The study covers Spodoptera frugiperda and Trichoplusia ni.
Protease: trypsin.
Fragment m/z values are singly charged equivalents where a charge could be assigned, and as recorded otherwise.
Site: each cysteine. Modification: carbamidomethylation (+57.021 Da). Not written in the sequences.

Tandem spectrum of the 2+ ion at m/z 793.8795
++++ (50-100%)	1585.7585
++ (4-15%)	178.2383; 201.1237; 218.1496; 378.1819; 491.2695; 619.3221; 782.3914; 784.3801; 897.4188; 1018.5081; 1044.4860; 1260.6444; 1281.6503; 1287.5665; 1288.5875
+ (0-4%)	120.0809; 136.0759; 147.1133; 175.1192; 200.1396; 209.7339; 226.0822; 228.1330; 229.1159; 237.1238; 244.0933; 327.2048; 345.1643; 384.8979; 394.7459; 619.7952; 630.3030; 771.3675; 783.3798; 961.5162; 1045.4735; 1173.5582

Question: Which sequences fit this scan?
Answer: LSVDQFDYGALCAK
Match confidence: very strong
Other possibilities: -

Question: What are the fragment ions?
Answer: 120.0809 imm(F) | 136.0759 imm(Y) | 147.1133 y1 | 200.1396 y2-H2O | 201.1237 b2 | 218.1496 y2 | 378.1819 y3 | 491.2695 y4 | 619.3221 y6 | 782.3914 y7 | 897.4188 y8 | 1044.4860 y9 | 1287.5665 y11

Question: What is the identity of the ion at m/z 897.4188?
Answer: The peak at m/z 897.4188 belongs to y8, i.e. the last 8 residues (DYGALCAK), charge 1+.

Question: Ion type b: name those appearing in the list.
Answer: b2.

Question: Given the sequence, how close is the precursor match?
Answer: The mass error is -0.1 ppm, as the calculated m/z is 793.8796.

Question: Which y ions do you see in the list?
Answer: y1, y2, y3, y4, y6, y7, y8, y9 and y11.